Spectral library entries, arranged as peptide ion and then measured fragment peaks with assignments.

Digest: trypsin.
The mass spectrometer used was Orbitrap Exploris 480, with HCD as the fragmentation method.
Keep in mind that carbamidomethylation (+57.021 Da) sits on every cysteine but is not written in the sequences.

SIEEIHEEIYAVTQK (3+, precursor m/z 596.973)
* 110.071|6381 = imm(H)
* 120.081|9999
* 128.107|439
* 129.102|2912 = y1-18
* 130.086|1627 = y1-17
* 136.076|3130 = imm(Y)
* 143.118|365
* 147.113|2368 = y1
* 166.053|2734
* 173.128|7885 = a2
* 175.119|782
* 182.082|514
* 185.165|1042
* 199.181|400
* 201.124|1329 = b2
* 213.160|1626
* 214.119|391
* 215.139|476
* 226.119|474
* 233.165|1003
* 237.091|1996
* 257.163|464 = y2-18
* 258.145|610 = y2-17
* 259.093|426
* 261.160|680
* 273.135|2029
* 275.172|353 = y2
* 283.144|510
* 301.130|2103
* 311.139|668
* 360.228|906
* 376.219|1017 = y3
* 384.159|2158
* 430.187|680
* 431.266|385
* 433.765|464
* 448.197|816
* 475.289|467 = y4
* 485.308|360
* 509.235|617 = internal-EEIH
* 546.326|551 = y5
* 561.283|1139
* 609.312|1066 = y10^2
* 638.278|359
* 639.285|389
* 660.349|606
* 709.390|650 = y6
* 767.317|529
* 774.394|722
* 785.891|553 = y13-18^2
* 794.896|759 = y13^2
* 836.404|371
* 849.486|513
* 864.398|695
* 866.520|3176
* 880.405|534
* 930.446|692
* 951.515|476 = y8
* 1013.593|579
* 1045.473|2157
* 1080.558|796 = y9
* 1114.505|475
* 1127.633|986
* 1226.703|607
Conf.: high, 99%